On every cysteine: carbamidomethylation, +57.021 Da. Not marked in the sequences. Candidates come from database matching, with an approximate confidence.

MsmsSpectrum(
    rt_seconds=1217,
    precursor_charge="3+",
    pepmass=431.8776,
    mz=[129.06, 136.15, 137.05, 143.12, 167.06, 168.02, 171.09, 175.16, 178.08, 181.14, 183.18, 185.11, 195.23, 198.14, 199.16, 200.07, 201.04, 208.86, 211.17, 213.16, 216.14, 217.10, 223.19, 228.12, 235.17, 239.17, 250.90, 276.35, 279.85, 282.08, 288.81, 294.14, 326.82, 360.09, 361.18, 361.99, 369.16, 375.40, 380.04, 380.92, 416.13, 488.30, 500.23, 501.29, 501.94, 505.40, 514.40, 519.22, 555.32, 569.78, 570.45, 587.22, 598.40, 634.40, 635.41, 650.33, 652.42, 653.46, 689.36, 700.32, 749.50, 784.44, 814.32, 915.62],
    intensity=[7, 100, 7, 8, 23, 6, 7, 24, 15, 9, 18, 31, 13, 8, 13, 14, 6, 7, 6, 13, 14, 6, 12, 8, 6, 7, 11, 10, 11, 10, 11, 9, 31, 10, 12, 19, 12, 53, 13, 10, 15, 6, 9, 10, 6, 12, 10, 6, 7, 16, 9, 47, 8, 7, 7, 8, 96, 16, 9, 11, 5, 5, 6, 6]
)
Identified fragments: y1 +R 175.16, y3^2 +HS 200.07, y4 +T 500.23, y5 +S 587.22, y5^2 294.14, y6 +L 700.32, y7 +N 814.32, y8 +T 915.62, b3-18 361.18, b5-18^2 288.81, a2 223.19, b2 or y4^2 250.90, Imm-Y 136.15
Suggested sequence: YSQTNLSTHSR, probability 0.99
Molecular formula: C53H84N18O20
Calculated monoisotopic mass: 1292.6109 Da
Share of listed intensity explained: 29%
Bonds covered: 7 of 10

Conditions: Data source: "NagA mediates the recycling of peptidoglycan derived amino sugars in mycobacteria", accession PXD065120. The sample derives from Mycolicibacterium smegmatis. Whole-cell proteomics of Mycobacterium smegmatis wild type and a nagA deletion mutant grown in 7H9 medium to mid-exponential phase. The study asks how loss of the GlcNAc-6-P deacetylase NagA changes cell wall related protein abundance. The sample: material: whole cells; medium: Middlebrook 7H9; time: mid-exponential phase (OD600 0.8); genotype: wild type. Peptides were generated by digestion with trypsin. Recorded on Orbitrap Fusion. The fragment scans are low resolution (about ±0.5 m/z).